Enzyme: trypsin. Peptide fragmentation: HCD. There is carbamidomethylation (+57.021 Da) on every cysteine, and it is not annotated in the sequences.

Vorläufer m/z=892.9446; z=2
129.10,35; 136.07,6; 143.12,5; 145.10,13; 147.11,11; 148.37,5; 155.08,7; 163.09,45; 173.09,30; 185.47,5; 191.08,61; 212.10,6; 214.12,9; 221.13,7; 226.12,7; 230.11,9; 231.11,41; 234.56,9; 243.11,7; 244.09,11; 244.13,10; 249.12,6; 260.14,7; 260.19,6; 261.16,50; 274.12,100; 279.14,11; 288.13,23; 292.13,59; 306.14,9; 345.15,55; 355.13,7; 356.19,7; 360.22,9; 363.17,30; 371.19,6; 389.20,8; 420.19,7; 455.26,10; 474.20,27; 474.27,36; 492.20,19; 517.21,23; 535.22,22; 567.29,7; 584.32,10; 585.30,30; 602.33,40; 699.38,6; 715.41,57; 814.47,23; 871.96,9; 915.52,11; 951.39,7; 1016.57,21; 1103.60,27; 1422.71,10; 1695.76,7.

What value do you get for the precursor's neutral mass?
Computed: 1783.875 Da. Method: (m/z − 1.00728) × 2.

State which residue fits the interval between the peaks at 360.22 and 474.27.
The step is 114.05; asparagine (N) has residue mass 114.04 and matches it.

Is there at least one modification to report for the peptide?
Yes, list carbamylation on the N-terminus.

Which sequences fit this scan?
(+43.01)-FTAGDFSTTVIQNVNK, probability 0.99

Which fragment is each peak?
ion	m/z
b2-H2O+	274.12
b1+	191.08
b2+	292.13
y6+	715.41
y2+	261.16
a1+	163.09
y5+	602.33
y4+	474.27
y1-H2O+	129.10
y5-NH3+	585.30
TA internal	173.09
b3+	363.17
y10+	1103.60
b5-H2O+	517.21
y7+	814.47
b5+	535.22
y9+	1016.57
TA-CO internal	145.10
AGD internal	244.09
y8+	915.52
y1+	147.11
VIQN internal	455.26
y2-NH3+	244.13
y13+	1422.71
TAG internal	230.11
NV internal	214.12
y3+	360.22
STTV internal	389.20
TA-H2O internal	155.08
IQN internal	356.19
QN internal	243.11
b4+	420.19
TAG-H2O internal	212.10

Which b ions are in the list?
b1, b2, b3, b4 and b5.